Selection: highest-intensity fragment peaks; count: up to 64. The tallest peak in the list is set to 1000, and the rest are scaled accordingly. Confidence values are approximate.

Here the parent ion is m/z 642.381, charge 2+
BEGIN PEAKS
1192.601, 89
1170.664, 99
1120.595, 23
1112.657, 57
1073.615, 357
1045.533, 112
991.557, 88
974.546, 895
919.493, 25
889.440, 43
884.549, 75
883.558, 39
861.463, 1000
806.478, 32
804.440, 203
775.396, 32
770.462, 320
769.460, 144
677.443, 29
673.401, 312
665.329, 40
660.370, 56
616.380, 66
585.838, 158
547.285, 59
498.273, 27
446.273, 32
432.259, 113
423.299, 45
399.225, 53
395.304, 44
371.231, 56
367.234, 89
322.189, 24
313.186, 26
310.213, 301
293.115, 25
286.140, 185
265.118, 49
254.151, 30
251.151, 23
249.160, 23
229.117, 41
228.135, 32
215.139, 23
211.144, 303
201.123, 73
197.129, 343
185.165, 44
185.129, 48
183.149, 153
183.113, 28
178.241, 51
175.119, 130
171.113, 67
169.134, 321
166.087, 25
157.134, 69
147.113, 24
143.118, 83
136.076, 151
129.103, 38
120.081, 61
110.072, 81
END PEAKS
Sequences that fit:
  IPVIGMGGIVTAR - 99%
PTMs: none | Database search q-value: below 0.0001 | Observed mass: 1282.747 Da
Fragment assignments:
  175.119 y1
  446.273 y4
  616.380 y6
  673.401 y7
  804.440 y8
  861.463 y9
  974.546 y10
  1073.615 y11
  1170.664 y12
  585.838 y12++
  211.144 b2
  310.213 b3
  423.299 b4
  183.149 a2
  395.304 a4
  143.118 int(IG-CO)
  169.134 int(PV-CO)
  171.113 int(IG)
  183.113 int(VT-H2O)
  197.129 int(PV)
  201.123 int(VT)
  228.135 int(GGI)
  367.234 int(PVIG)
  371.231 int(GIVT)
  498.273 int(PVIGM)
Another precursor seems to contribute: LAQVALHFGVNDLDGTVR (3+), giving b2 185.129, b3 313.186, y4 432.259, y5 547.285, y6 660.370, y7 775.396, y8 889.440, y10 1045.533, y11 1192.601

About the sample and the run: The sample analysed here came from Moorella thermoacetica ATCC 39073. Enzymatic digestion was performed using trypsin. How were the spectra acquired? On Orbitrap Fusion Lumos, using HCD.